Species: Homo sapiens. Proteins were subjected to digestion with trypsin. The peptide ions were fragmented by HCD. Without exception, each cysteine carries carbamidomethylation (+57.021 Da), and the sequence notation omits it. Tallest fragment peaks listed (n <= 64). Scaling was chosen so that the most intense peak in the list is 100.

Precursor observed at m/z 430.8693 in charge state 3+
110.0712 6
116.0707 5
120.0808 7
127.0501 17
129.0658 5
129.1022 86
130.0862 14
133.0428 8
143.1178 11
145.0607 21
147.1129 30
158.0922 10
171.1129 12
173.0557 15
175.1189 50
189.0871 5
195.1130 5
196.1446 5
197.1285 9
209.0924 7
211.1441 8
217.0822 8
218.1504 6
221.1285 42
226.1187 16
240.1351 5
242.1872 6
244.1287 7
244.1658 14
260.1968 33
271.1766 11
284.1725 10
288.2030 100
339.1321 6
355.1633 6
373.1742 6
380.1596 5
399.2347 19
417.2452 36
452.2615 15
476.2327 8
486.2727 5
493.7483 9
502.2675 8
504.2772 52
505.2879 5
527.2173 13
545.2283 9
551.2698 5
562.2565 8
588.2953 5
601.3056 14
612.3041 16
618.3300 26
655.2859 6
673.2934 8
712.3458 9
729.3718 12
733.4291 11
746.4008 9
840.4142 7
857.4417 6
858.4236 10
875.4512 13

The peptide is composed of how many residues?
Peptide length = 11 residues.

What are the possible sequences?
DGDKEQNSELR
Chance of being right: 99%

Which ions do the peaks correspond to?
a2 145.0607 | y1-NH3 158.0922 | b2 173.0557 | y1 175.1189 | SE-CO internal 189.0871 | SE internal 217.0822 | y4-NH3 2+ 244.1287 | y2-NH3 271.1766 | y2 288.2030 | DKE-H2O internal 355.1633 | DKE internal 373.1742 | y3-H2O 399.2347 | y3 417.2452 | y4-H2O 486.2727 | y8-NH3 2+ 493.7483 | y8 2+ 502.2675 | y4 504.2772

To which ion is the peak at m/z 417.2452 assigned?
m/z 417.2452 = y3; the last 3 residues (ELR), charge 1+.

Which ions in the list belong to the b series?
b2.

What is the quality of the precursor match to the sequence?
From the calculated m/z, 430.8689, an error of +1.0 ppm follows.